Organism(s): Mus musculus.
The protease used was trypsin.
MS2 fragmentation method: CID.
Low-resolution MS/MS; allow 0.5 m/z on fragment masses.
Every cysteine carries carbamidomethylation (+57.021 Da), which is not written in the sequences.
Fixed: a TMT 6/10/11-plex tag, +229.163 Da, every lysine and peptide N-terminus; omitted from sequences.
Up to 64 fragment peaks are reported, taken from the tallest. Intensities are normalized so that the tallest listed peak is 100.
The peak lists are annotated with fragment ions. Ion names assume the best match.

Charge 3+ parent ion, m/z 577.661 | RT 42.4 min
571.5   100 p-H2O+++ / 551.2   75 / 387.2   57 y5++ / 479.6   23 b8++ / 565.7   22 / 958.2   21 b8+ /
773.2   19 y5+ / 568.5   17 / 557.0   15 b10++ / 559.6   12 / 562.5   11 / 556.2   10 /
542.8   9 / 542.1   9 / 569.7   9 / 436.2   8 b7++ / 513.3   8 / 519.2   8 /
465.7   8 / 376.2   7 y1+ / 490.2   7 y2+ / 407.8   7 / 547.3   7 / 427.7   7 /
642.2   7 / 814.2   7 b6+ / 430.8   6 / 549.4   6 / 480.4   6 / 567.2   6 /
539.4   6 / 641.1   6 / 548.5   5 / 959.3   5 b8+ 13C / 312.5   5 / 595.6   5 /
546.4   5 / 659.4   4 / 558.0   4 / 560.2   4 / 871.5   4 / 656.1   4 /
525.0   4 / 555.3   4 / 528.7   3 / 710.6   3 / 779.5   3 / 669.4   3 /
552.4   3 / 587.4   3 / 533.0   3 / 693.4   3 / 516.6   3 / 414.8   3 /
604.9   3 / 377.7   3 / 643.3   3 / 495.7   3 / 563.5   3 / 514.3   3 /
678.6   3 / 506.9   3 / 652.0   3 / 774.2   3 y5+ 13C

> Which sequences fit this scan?
  TEVLAAGSPGENK (confidence 0.98)